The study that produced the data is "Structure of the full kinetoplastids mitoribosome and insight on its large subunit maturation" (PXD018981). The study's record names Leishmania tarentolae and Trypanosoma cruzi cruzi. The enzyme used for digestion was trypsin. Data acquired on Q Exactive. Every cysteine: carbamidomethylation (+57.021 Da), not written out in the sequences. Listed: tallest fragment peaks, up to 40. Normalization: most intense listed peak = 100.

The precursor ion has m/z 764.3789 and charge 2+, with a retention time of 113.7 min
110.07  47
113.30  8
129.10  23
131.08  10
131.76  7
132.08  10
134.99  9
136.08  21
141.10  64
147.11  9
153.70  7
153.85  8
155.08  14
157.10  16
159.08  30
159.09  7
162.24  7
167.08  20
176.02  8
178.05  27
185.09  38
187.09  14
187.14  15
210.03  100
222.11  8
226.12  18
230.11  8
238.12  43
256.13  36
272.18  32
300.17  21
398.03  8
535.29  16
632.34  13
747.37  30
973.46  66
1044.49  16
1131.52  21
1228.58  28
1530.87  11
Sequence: LWPSAPEPDGMLSK (99%)
Formula: C69H106N16O21S | Bond coverage: 7 of 13 | From protein: Uncharacterized protein (LtaPh_3654300, A0A640KW84) | Taxon: Leishmania tarentolae
Ion assignments: 129.10 = y1-H2O, 147.11 = y1, 159.09 = immonium W, 238.12 = internal PSA-H2O, 256.13 = internal PSA, 272.18 = a2, 300.17 = b2, 535.29 = y5, 747.37 = y7, 973.46 = y9, 1044.49 = y10, 1131.52 = y11, 1228.58 = y12